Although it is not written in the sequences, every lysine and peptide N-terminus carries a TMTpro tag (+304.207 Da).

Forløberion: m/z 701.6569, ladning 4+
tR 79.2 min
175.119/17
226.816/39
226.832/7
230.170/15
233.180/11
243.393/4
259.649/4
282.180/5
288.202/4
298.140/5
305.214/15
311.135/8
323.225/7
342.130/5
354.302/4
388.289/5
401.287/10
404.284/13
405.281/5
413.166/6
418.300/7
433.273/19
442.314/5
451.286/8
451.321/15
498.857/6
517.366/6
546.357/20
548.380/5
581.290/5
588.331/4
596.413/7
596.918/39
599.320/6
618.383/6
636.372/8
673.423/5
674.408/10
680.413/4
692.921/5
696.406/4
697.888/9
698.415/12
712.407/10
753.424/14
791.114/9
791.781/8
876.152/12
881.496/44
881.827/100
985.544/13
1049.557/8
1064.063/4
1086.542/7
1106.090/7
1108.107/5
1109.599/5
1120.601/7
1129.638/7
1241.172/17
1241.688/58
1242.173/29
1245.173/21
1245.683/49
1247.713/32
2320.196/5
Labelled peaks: y1 +K (451.321); y2^2 +K (442.314); y3^2 +L (498.857); y5^2 +PV (596.918); b2 +M(+15.99)F (599.320); b3 +I (712.407); b7 (1086.542); tag ion (305.214)
Top candidate: M(+15.99)FITGESPDEALPVLKK [0.90]
Molecular formula: C109[13C]21H214N22[15N]6O36S
Intensity explained: 12%
Bond coverage: 7 of 16
Protein match: L-glutamate gamma-semialdehyde dehydrogenase (putA, Q6MNK1)
Residues: 114-130
Species: Bdellovibrio bacteriovorus
Neutral mass: 2802.598 Da
Order not fixed by the main ion series: M1-F2, T4-S7, P8-L12, P13-V14

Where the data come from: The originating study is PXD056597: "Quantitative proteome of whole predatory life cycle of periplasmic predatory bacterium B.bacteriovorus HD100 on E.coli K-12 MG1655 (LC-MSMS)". The material is from Bdellovibrio bacteriovorus HD100. The proteins were cleaved with trypsin. Instrument used: Orbitrap Fusion Lumos.